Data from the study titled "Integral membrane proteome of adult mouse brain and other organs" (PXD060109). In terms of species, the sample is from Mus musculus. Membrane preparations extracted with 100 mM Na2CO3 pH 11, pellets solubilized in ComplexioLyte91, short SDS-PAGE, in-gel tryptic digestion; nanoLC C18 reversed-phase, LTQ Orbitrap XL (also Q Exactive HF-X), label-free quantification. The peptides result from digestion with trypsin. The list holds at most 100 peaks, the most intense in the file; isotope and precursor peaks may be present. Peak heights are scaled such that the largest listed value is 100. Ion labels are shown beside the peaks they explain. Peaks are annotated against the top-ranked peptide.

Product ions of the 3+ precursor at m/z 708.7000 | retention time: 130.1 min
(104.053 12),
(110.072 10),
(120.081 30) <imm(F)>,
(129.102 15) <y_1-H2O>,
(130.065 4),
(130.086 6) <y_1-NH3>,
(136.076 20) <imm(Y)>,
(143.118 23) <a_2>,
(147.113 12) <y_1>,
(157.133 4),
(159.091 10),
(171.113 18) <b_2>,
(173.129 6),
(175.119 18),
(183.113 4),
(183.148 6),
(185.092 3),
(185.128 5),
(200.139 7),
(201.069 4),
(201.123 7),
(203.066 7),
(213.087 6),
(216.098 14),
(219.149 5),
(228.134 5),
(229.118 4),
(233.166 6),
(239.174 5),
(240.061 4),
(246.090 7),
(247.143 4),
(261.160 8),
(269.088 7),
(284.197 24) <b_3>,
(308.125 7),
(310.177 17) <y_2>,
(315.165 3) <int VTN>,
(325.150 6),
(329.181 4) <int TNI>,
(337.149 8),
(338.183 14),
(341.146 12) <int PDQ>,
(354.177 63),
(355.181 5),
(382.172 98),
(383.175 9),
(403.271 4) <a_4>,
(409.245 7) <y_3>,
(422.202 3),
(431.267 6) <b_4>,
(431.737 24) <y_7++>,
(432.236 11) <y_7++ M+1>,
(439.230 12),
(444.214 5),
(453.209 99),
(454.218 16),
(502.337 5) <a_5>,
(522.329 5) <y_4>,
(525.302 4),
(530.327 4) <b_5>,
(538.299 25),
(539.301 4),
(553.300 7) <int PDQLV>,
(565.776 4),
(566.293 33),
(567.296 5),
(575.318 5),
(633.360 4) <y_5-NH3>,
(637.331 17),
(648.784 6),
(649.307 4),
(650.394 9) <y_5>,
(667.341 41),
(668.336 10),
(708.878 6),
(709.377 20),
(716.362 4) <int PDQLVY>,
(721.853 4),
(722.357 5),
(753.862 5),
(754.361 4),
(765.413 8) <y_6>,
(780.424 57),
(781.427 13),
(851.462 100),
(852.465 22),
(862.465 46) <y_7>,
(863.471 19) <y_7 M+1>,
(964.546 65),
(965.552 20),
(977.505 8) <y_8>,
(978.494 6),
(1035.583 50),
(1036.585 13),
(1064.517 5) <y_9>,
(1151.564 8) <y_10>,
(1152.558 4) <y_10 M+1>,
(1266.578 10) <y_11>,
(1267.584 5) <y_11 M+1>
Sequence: GLLFVTNIDSSDPDQLVYK
Probability correct: 0.99
Theoretical neutral mass: 2123.0787 Da
Precursor mass error: -0.2 ppm
Explained intensity: 26%
Backbone bonds with an ion: 15 of 18
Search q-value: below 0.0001
Protein's organism: Mus musculus
Residues the ladder does not order: G1-L2, T6-I8